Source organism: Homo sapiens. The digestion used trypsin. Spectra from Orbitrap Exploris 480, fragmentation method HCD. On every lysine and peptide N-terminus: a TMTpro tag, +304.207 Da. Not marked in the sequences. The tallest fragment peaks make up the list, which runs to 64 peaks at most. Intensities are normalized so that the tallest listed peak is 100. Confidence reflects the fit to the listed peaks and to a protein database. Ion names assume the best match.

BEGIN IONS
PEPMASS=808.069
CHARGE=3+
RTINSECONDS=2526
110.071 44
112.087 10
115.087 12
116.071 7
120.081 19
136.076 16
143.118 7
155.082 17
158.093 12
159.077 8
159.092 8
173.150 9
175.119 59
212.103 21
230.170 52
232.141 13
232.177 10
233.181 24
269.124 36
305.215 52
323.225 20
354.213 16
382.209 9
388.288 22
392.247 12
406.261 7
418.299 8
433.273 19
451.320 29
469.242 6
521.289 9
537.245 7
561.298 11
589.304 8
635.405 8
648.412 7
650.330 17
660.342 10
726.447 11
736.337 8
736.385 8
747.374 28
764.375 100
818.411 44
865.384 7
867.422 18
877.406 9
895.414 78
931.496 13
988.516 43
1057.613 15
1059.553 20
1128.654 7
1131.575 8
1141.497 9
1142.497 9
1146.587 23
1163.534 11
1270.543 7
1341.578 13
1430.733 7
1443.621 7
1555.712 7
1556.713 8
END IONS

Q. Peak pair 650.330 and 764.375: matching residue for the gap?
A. Here the gap is 114.045, a match for asparagine (N) with its residue mass of 114.043.

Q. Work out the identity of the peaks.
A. 112.09 immonium R-NH3; 155.08 int(PG); 158.09 y1-NH3; 159.08 int(SA); 175.12 y1; 212.10 int(PGG); 269.12 int(PGGG); 305.22 intact tag; 382.21 int(PGGGL); 392.25 b1; 469.24 int(PGGGLS); 521.29 b2; 589.30 y5; 650.33 b3; 660.34 y6; 736.39 a4; 747.37 y7; 764.38 b4; 818.41 y8; 867.42 a5; 877.41 b5-H2O; 895.41 b5; 931.50 y9; 988.52 y10; 1059.55 y11; 1146.59 y12; 1163.53 b9; 1430.73 y16

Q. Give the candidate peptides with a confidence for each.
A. SEENMPGGGLSAGLASANSNVR
Est. probability: 99%
Also possible: nothing close

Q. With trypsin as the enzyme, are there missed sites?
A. No site was missed.